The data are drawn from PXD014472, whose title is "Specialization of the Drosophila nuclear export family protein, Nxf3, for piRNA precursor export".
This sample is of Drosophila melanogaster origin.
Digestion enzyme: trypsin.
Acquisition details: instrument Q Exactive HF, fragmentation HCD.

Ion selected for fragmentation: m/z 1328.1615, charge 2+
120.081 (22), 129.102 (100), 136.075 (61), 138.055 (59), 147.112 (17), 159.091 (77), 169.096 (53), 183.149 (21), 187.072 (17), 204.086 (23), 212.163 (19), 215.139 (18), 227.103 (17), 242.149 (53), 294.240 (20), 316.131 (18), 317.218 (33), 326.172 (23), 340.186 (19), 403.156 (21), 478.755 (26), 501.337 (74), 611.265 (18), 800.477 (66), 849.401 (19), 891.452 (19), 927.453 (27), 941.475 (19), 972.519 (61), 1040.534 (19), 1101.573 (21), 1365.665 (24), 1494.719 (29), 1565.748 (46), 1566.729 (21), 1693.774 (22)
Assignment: WESYLGLLQAEYTEGDALDALGLK
Match confidence: 0.99
Calculated mass: 2654.3116 Da
Mass error: -1.2 ppm
Source protein: DNA-directed RNA polymerases I, II, and III subunit RPABC5 (Polr2L, Q9VC49)
Residues: 18-41
Organism: Drosophila melanogaster
Observed mass: 2654.308 Da
Peak identities:
129.10 y1-18
136.08 imm Y
147.11 y1
159.09 imm W
242.15 internal-LQ
316.13 b2
317.22 y3
403.16 b3
501.34 y5
800.48 y8
849.40 b7
972.52 y10
1101.57 y11
1365.67 y13
1494.72 y14
1565.75 y15